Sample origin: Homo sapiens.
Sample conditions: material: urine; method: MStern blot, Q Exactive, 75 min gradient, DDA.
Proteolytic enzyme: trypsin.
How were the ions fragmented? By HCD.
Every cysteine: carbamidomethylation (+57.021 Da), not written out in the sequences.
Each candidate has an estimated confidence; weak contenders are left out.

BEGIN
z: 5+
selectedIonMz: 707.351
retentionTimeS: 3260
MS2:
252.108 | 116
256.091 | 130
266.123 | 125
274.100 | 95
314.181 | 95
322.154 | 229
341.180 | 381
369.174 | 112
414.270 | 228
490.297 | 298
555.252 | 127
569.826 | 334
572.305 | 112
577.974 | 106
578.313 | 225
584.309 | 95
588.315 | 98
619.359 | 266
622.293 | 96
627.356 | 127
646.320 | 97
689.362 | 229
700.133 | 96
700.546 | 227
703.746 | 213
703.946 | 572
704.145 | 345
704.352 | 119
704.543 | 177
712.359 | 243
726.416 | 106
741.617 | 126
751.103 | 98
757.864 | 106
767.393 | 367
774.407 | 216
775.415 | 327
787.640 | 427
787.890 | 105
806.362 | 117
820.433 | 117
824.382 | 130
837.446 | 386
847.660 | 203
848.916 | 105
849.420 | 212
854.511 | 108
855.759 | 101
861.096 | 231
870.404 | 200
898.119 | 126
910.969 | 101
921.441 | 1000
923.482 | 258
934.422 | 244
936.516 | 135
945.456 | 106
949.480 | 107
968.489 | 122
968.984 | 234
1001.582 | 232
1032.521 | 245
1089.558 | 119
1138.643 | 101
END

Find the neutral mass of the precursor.
The value is 3531.719 Da, the product of (m/z − 1.00728) and 5.

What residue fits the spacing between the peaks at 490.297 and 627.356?
The peaks are 137.059 apart, matching histidine (H) with residue mass 137.059.

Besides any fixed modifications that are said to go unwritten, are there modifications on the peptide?
No, there is none to report.

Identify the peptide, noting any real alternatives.
  EGSIWNHQPCFLKDWEMHVHFKVHGTGKK, almost certain

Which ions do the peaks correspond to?
- 256.091: b3-18
- 274.100: b3
- 314.181: y6^2
- 369.174: b4-18
- 490.297: y5
- 555.252: b5-18
- 569.826: y10^2
- 619.359: y11^2
- 627.356: y6
- 703.746: parent-18^5
- 703.946: parent-17^5
- 704.145: parent-17^5 iso1
- 726.416: y7
- 775.415: y19^3
- 806.362: b7-18
- 824.382: b7
- 854.511: y8
- 861.096: y21^3
- 910.969: y15^2
- 934.422: b8-18
- 949.480: y23^3
- 968.489: y16^2
- 968.984: y16^2 iso1
- 1001.582: y9
- 1032.521: y17^2
- 1138.643: y10

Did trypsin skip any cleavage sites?
missed=3; after K13, K22 and K28.

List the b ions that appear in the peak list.
b3 and b7.

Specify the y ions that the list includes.
y5, y6, y7, y8, y9, y10, y11, y15, y16, y17, y19, y21 and y23.

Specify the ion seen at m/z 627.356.
That's y6 at m/z 627.356, in other words the last 6 residues (HGTGKK), charge 1+.